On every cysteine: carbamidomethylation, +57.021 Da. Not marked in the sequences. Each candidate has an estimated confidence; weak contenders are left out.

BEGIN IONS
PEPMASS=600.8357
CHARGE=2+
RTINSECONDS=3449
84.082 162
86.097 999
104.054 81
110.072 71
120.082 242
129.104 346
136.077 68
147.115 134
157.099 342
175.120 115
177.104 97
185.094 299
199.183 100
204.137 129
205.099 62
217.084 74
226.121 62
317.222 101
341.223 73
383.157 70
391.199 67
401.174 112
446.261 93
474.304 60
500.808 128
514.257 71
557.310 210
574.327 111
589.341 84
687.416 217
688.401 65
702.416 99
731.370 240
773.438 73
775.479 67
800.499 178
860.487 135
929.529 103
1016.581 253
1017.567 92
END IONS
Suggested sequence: SPSEILQELGK
Conf.: confident, 99%
Elemental formula: C52H89N13O19 | Calculated monoisotopic mass: 1199.6398 Da | Matched intensity: 66% | Bonds covered: 10 of 10 | Species: Homo sapiens | Neutral mass: 1199.657 Da | Order not fixed by the main ion series: none
Marked peaks:
86.097	imm. L/I
129.104	y1-H2O
157.099	a2
185.094	b2
1016.581	y9
687.416	y6
557.310	y10²⁺
800.499	y7
84.082	imm. K-NH3
147.115	y1
204.137	y2
401.174	b4
574.327	y5
929.529	y8
317.222	y3
446.261	y4
217.084	int. SE
514.257	b5
383.157	b4-H2O

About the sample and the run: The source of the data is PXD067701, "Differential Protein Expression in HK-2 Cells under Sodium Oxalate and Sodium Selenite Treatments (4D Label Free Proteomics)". The sample under study is from Homo sapiens. Experimental condition: strain: HK-2; material: cells. The peptides come from proteins digested with trypsin. MS/MS on Q Exactive, fragmentation by HCD.